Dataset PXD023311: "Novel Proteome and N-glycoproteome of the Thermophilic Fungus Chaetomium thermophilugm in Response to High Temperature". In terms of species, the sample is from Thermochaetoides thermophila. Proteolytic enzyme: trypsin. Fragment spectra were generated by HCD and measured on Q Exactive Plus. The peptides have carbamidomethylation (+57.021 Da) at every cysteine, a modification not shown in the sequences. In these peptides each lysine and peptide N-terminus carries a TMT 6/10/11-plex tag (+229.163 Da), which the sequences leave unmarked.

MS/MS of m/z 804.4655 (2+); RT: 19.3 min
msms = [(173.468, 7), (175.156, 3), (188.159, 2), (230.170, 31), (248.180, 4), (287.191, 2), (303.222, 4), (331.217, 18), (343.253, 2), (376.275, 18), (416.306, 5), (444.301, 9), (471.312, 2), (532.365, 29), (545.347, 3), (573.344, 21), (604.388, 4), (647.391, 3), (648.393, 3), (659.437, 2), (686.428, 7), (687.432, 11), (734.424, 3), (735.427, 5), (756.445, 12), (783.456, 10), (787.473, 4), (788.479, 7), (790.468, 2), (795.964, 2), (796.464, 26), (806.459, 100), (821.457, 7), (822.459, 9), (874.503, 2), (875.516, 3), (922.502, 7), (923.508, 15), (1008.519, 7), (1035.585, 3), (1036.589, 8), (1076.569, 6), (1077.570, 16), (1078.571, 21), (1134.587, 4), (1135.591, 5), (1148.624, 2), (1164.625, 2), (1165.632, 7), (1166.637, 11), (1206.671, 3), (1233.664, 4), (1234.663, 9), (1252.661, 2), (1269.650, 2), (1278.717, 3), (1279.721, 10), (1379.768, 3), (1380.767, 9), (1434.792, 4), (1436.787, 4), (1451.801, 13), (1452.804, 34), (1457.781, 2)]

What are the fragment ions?
230.170 [cleaved tag] | 303.222 [a1] | 331.217 [b1] | 376.275 [y1] | 416.306 [a2] | 444.301 [b2] | 532.365 [y3] | 545.347 [a3] | 573.344 [b3] | 647.391 [y4] | 686.428 [b4] | 734.424 [y5] | 787.473 [b5] | 821.457 [y6] | 874.503 [b6] | 922.502 [y7] | 1035.585 [y8] | 1076.569 [b8] | 1164.625 [y9]

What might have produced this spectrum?
TIEITSSDGVK [0.99]